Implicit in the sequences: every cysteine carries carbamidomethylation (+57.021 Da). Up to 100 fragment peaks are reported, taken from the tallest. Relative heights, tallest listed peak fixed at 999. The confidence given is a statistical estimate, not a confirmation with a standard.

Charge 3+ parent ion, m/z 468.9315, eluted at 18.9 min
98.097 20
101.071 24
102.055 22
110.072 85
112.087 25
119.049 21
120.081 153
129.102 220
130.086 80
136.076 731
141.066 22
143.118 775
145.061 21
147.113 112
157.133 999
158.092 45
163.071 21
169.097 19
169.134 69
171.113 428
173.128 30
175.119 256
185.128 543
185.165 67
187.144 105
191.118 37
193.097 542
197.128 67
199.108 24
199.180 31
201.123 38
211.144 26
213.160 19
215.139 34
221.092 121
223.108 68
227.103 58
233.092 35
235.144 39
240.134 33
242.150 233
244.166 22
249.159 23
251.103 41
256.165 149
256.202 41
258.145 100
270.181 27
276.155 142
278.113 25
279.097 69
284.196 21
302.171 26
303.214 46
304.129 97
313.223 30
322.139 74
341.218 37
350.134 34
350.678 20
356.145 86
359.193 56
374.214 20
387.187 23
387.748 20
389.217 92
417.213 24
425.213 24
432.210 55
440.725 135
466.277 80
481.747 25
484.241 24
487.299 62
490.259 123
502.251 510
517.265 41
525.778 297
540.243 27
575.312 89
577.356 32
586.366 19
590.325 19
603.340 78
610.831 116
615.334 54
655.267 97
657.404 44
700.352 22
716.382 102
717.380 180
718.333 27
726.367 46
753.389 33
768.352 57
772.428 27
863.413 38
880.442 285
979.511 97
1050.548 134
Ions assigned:
* 175.12 = y1
* 303.21 = y2
* 466.28 = y3
* 603.34 = y4
* 302.17 = y4++
* 717.38 = y5
* 359.19 = y5++
* 880.44 = y6
* 440.73 = y6++
* 979.51 = y7
* 490.26 = y7++
* 1050.55 = y8
* 525.78 = y8++
* 575.31 = y9++
* 610.83 = y10++
* 185.13 = b2
* 256.17 = b3
* 158.09 = y1-NH3
* 700.35 = y5-NH3
* 350.68 = y5-NH3++
* 863.41 = y6-NH3
* 432.21 = y6-NH3++
* 481.75 = y7-NH3++
* 517.27 = y8-NH3++
* 157.13 = a2
* 143.12 = internal AV-CO
* 171.11 = internal AV
* 242.15 = internal AVA
* 270.18 = internal VAV
* 278.11 = internal YN
* 284.20 = internal LAV
* 341.22 = internal AVAV
* 110.07 = immonium H
* 112.09 = immonium R-NH3
* 136.08 = immonium Y
Putative peptide: ALAVAVYNHYKR
Certainty: very high, 99%
Modifications: none
Elemental formula: C65H101N19O16
Theoretical neutral mass: 1403.7674 Da
Explained intensity: 59%
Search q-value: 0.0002
Observed mass: 1403.773 Da
Order not fixed by the main ion series: A1-L2

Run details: Proteolytic enzyme: trypsin. Run on Q Exactive, fragmented with HCD.